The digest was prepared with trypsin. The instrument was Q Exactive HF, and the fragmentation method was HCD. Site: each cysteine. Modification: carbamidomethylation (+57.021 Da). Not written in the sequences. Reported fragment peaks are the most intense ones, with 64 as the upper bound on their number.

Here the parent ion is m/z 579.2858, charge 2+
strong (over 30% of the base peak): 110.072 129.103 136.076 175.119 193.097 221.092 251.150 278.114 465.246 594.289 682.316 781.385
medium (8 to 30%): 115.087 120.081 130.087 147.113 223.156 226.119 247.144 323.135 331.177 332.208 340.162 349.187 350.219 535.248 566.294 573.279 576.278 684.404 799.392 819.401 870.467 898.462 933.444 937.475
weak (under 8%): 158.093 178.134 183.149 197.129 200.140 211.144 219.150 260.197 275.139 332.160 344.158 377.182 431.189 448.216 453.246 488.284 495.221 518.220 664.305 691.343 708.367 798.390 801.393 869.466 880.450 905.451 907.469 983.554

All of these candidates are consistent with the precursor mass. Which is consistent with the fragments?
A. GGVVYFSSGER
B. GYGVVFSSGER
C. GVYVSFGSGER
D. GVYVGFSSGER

B. Count the b and y ions that match: 4 for A, 10 for B, 2 for C and 4 for D.

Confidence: 99%
Assignments: 120.081 (imm. F) | 136.076 (imm. Y) | 158.093 (y1-NH3+) | 175.119 (y1+) | 193.097 (a2+) | 219.150 (int. VF-CO) | 221.092 (b2+) | 247.144 (int. VF) | 278.114 (b3+) | 344.158 (y3-NH3+) | 349.187 (a4+) | 377.182 (b4+) | 431.189 (y4-NH3+) | 448.216 (y4+) | 518.220 (y5-NH3+) | 535.248 (y5+) | 664.305 (y6-H2O+) | 682.316 (y6+) | 781.385 (y7+) | 880.450 (y8+) | 937.475 (y9+)